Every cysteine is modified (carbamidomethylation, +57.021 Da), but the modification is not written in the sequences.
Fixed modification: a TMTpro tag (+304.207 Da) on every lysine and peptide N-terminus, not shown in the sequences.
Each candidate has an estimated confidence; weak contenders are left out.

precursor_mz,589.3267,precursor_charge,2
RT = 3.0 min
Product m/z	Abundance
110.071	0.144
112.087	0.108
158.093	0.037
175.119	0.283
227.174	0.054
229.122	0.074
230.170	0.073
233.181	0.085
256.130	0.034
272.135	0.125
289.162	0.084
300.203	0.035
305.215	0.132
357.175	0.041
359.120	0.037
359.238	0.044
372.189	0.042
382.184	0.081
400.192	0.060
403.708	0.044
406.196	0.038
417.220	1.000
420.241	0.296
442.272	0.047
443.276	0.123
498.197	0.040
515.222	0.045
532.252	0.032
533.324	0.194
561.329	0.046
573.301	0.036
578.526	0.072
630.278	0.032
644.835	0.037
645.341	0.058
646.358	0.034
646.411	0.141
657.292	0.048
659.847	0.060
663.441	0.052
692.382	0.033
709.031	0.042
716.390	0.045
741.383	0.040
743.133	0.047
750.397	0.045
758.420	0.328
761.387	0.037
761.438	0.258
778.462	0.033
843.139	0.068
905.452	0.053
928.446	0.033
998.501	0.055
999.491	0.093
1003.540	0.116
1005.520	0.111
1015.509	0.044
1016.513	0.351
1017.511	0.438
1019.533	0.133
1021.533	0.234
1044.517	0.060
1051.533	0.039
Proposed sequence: DILDQNR, probability 0.99
Modifications: only the fixed ones; Formula: C43[13C]7H85N13[15N]2O17; Matched intensity: 51%; Cleavages seen: 6 of 6; Termini: one end was not made by the enzyme
Matched peaks: immonium R-NH3 112.087; y1-NH3 158.093; y1 175.119; internal IL 227.174; y2-NH3 272.135; y2 289.162; cleaved tag 305.215; internal LDQ 357.175; y3-NH3 400.192; y3 417.220; b1 420.241; y4-NH3 515.222; y4 532.252; b2 533.324; y5 645.341; b3 646.411; y6-NH3 741.383; y6 758.420; b4 761.438; b6 1003.540

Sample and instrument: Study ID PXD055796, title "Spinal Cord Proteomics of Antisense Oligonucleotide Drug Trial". Taxonomy: Homo sapiens. Sample details: run type: fraction series; material: spinal cord tissue; extract: high-pH reversed-phase peptide fraction; fraction: 54. Cleaved with trypsin. Mass spectrometer: Orbitrap Astral. Fragmentation method: HCD.